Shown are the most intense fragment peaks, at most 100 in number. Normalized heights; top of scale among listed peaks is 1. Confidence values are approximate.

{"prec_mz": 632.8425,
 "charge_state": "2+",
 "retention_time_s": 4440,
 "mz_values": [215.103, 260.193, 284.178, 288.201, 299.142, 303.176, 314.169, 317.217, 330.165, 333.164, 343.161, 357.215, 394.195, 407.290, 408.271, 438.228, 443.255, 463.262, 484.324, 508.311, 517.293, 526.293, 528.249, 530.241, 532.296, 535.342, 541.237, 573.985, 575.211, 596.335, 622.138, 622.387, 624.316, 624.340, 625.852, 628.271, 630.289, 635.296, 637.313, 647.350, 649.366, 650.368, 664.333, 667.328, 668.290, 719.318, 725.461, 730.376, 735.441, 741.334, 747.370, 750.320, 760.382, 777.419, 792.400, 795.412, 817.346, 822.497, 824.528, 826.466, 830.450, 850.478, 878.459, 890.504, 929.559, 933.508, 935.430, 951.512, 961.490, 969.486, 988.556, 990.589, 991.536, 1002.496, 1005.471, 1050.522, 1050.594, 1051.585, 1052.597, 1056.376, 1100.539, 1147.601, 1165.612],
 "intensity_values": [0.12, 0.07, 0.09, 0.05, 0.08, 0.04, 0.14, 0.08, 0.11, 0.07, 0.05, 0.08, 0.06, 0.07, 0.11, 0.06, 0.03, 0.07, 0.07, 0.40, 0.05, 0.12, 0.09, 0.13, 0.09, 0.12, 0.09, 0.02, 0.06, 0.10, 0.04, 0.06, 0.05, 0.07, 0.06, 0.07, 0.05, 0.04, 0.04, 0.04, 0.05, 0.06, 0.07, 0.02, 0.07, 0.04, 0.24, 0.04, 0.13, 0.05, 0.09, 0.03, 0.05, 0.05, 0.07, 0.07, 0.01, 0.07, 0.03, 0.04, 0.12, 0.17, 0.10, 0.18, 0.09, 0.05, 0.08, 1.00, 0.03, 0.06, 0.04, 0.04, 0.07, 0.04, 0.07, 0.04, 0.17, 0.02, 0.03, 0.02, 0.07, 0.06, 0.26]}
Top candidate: VDVTDNLTFLK
Conf.: high, 99%
Elemental formula: C57H93N13O19
Monoisotopic mass: 1263.6711 Da
Backbone bonds with an ion: 7 of 10
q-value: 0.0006
Measured neutral mass: 1263.670 Da
Order not shown by the fragments: N6-L7, T8-F9, L10-K11
Peak assignments:
- y8, 951.512
- y4, 508.311
- y10, 1165.612
- y9, 1050.594
- y7, 850.478
- b3, 314.169
- b5, 530.241
- y6, 735.441
- b2, 215.103
- prec-NH3^2, 624.340
- b9, 1005.471
- y2, 260.193
- y10-H2O, 1147.601
- int. DNL, 343.161
- y8-H2O, 933.508

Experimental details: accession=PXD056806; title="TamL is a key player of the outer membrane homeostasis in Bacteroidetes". Taxon: Flavobacterium johnsoniae. Sample details: medium: CYE medium. Proteolysis was carried out with trypsin. Acquired on timsTOF Pro.